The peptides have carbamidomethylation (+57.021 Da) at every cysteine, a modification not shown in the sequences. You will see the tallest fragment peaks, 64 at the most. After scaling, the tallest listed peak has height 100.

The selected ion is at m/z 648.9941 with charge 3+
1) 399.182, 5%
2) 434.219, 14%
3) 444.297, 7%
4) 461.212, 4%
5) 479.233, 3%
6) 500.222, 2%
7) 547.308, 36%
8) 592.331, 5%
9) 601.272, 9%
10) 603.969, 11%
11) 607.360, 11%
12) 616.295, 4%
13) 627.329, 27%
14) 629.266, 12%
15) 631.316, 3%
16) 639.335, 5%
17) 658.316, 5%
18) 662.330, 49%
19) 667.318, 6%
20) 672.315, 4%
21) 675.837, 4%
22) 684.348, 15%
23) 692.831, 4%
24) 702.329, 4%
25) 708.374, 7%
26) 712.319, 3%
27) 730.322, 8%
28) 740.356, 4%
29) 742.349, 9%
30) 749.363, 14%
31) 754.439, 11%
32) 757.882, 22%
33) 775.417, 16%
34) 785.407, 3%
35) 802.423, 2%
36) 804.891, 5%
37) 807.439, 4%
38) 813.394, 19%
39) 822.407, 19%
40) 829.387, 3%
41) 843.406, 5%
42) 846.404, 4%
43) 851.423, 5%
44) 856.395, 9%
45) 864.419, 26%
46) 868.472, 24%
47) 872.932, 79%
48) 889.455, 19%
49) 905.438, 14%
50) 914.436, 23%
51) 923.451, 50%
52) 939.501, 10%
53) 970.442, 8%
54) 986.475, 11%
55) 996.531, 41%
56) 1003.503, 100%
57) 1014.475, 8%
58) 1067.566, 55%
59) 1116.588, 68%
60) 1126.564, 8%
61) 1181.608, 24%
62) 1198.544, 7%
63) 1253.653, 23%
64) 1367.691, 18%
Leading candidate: VTTEFNHINNLDLVCR - 0.99
Modified residues: only the fixed ones
Theoretical neutral mass: 1943.9523 Da
Matched intensity: 64%
Bonds covered: 13 of 15
Stretches of unproven order: V14-R16
Peak assignments:
- 399.182: internal FNH
- 434.219: y3
- 547.308: y4
- 627.329: y10²⁺
- 662.330: y5
- 675.837: y11-NH3²⁺
- 684.348: y11²⁺
- 749.363: y12-NH3²⁺
- 757.882: y12²⁺
- 775.417: y6
- 813.394: y13-H2O²⁺
- 822.407: y13²⁺
- 829.387: b7
- 864.419: y14-NH3²⁺
- 872.932: y14²⁺
- 889.455: y7
- 914.436: y15-H2O²⁺
- 923.451: y15²⁺
- 986.475: y8-NH3
- 1003.503: y8
- 1116.588: y9
- 1253.653: y10
- 1367.691: y11

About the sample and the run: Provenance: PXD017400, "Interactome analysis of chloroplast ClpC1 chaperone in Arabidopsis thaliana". Source organism: Arabidopsis thaliana. Strep-Tactin XT affinity purification, SDS-PAGE, 6 gel slices per lane, in-gel trypsin digestion, nanoLC C18 100 min gradient, Q Exactive data-dependent MS/MS. Sample details: material: rosette leaf, StrepTactin affinity eluate. Protein digestion was performed with trypsin. Instrument for these spectra: Q Exactive.